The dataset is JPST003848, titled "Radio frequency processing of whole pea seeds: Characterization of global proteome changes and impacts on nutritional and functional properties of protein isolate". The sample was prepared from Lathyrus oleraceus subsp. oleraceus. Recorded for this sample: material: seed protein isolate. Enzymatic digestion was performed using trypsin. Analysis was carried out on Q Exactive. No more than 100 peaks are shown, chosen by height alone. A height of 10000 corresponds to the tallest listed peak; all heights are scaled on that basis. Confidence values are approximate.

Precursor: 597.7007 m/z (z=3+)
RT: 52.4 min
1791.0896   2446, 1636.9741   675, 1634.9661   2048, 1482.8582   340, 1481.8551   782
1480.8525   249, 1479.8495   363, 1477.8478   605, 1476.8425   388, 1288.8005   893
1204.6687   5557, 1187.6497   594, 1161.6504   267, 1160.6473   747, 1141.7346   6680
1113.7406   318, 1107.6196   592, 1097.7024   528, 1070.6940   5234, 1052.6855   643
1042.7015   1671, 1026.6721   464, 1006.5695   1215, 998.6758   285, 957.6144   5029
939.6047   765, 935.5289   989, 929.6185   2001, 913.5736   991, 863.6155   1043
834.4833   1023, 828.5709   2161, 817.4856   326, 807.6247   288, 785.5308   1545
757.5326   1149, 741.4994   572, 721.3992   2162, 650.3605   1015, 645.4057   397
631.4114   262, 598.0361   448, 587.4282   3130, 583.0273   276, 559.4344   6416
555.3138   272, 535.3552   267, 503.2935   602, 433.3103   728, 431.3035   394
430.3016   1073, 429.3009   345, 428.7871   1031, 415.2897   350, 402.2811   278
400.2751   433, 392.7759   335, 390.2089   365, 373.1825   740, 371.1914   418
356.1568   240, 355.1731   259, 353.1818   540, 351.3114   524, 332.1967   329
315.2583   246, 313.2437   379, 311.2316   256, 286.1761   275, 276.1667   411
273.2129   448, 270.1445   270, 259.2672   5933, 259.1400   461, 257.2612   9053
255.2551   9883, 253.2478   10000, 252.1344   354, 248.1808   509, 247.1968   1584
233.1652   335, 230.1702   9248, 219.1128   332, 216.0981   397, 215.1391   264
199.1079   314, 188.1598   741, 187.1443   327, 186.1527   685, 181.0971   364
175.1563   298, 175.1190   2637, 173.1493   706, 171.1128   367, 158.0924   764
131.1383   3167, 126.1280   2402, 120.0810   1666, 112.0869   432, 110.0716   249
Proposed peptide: [+229.1629]-K[+229.1629]PTATLAFLNTR (very strong)
Mods: a TMT 6/10/11-plex tag on the N-terminus and a TMT 6/10/11-plex tag on K1; Monoisotopic mass: 1790.0820 Da; Cleavages seen: 11 of 11; From protein: Subtilisin-like protease SBT1.3 (KIW84_065493, A0A9D5AAG4); Species: Pisum sativum
Assigned peaks: 112.0869 R-NH3 immonium, 120.0810 F immonium, 126.1280 reporter, 131.1383 reporter, 158.0924 y1-NH3, 175.1190 y1, 230.1702 tag ion, 252.1344 internal-PTA-H2O, 259.1400 y2-NH3, 270.1445 internal-PTA, 276.1667 y2, 286.1761 internal-ATL, 332.1967 internal-LAF, 371.1914 internal-PTAT, 373.1825 y3-NH3, 390.2089 y3, 428.7871 b4++, 503.2935 y4, 555.3138 internal-PTATLA, 559.4344 a1, 587.4282 b1, 650.3605 y5, 721.3992 y6, 757.5326 a3, 785.5308 b3, 834.4833 y7, 929.6185 a5, 935.5289 y8, 939.6047 b5-H2O, 957.6144 b5, 1006.5695 y9, 1042.7015 a6, 1052.6855 b6-H2O, 1070.6940 b6, 1107.6196 y10, 1113.7406 a7, 1141.7346 b7, 1187.6497 y11-NH3, 1204.6687 y11, 1288.8005 b8, 1791.0896 p